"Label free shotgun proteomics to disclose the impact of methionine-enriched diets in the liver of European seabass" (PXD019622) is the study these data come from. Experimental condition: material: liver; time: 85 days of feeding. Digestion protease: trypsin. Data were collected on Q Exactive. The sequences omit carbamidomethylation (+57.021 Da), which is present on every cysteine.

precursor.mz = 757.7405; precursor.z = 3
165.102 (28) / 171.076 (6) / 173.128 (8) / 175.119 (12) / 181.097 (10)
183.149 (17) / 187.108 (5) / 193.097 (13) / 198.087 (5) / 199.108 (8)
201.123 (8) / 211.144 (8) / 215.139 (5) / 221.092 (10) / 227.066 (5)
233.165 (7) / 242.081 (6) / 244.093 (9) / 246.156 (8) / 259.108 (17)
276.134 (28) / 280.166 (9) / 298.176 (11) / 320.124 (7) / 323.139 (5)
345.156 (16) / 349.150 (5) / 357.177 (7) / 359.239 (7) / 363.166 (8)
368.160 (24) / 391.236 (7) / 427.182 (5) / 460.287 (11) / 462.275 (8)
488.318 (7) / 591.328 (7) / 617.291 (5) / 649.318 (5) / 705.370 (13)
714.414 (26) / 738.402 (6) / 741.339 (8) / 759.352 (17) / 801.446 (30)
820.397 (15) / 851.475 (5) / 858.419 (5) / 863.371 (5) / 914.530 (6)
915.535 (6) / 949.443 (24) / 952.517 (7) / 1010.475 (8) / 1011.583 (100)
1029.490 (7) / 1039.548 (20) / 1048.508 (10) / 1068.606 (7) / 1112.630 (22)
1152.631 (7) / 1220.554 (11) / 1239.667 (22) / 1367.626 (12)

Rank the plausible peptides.
QDLSSLDVSTLTPLSPEIISR, almost certain, 99%

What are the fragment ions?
[(175.119, "y_1"), (227.066, "b_2-NH3"), (244.093, "b_2"), (280.166, "internal-PLS-H2O"), (298.176, "internal-PLS"), (357.177, "b_3"), (427.182, "b_4-NH3"), (488.318, "y_4"), (714.414, "y_6"), (741.339, "b_7-H2O"), (759.352, "b_7"), (801.446, "y_7"), (858.419, "b_8"), (914.530, "y_8"), (915.535, "y_8+i"), (1011.583, "y_9"), (1112.630, "y_10")]
Likely also present: GYFIQPTVFGDVEDNMTIAR, charge 3, m/z 758.37; its peaks: b_2 221.092, y_2 246.156, y_3 359.239, b_3 368.160, y_4 460.287, y_5 591.328, y_6 705.370, y_7 820.397, y_8 949.443, y_9 1048.508, y_11 1220.554, y_12 1367.626